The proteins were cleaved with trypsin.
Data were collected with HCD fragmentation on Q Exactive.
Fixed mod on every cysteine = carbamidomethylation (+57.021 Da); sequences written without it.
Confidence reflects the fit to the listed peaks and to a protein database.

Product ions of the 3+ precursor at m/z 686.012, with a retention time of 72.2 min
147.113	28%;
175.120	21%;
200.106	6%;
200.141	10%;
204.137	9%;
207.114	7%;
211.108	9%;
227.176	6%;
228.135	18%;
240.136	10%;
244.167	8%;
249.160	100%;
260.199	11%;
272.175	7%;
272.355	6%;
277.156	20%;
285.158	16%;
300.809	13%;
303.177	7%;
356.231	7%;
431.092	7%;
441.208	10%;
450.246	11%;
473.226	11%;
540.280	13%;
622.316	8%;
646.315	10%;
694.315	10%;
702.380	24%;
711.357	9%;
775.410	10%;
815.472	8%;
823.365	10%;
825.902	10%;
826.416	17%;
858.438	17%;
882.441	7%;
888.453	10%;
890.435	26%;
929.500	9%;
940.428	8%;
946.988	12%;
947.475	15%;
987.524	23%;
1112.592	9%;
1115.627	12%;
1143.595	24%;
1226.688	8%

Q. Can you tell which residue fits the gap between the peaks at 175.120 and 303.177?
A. The spacing of 128.057 matches glutamine (Q), whose residue mass is 128.059.

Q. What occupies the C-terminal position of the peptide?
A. Arginine (R).

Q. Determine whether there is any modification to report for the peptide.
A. Yes. Reportable: oxidation on M9.

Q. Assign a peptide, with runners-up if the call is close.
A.
- YLESVRPLM[Oxidation]KEEDFQR [confident]

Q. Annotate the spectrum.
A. 175.120 -> y1 | 249.160 -> a2 | 277.156 -> b2 | 303.177 -> y2 | 450.246 -> y3 | 646.315 -> y10-NH3²⁺ | 694.315 -> y5 | 823.365 -> y6 | 825.902 -> y13²⁺ | 858.438 -> y14-CH4SO²⁺ | 890.435 -> y14²⁺ | 946.988 -> y15²⁺

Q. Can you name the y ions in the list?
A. y1, y2, y3, y5, y6, y13, y14 and y15.